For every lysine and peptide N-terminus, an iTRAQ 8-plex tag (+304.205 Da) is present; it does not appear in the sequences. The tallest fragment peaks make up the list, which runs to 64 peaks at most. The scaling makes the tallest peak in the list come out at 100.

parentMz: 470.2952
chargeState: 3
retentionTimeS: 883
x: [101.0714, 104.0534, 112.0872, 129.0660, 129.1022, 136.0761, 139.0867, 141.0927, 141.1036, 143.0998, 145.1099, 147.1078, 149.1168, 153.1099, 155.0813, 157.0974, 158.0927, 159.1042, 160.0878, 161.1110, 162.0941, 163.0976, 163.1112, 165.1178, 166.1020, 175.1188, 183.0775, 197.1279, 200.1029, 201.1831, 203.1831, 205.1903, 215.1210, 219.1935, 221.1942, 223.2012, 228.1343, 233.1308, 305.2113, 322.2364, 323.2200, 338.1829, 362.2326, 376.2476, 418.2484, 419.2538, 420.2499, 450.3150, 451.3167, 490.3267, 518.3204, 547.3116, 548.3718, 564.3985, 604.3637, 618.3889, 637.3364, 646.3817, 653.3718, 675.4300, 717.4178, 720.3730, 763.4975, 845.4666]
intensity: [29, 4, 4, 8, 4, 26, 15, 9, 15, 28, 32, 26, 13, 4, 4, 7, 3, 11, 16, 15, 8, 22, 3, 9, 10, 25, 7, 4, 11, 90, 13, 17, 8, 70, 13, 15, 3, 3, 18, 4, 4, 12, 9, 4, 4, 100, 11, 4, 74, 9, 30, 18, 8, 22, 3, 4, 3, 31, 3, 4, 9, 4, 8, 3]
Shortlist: {"NNLAQLK": "99%"}
PTMs: only the fixed ones
Molecular formula: C48[13C]14H109N17[15N]2O17
Monoisotopic mass: 1407.8659 Da
Error: -1.5 ppm
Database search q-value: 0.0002
Species: Acanthochromis polyacanthus
Neutral mass: 1407.864 Da
Fragment matches: imm. Q (101.07), tag ion (305.21), b1+ (419.25), y1+ (451.32), y2+ (564.40), a3+ (618.39), b3+ (646.38), y3-NH3+ (675.43), b4+ (717.42), y4+ (763.50), b5+ (845.47)

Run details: The sample was sourced from Acanthochromis polyacanthus. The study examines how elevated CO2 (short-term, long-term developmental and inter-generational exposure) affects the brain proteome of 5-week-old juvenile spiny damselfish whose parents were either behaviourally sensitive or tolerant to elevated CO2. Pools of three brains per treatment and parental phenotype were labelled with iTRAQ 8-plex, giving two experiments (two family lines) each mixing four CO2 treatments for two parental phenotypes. Sample conditions: material: whole brain; time: juvenile, 5 weeks old; extract: protein, tryptic peptides, SCX fractionated; mixed channels: control and elevated CO2 (short-term, long-term, inter-generational) for sensitive and tolerant parental phenotypes. The proteins underwent trypsin digestion. Note that the instrument was Q Exactive HF.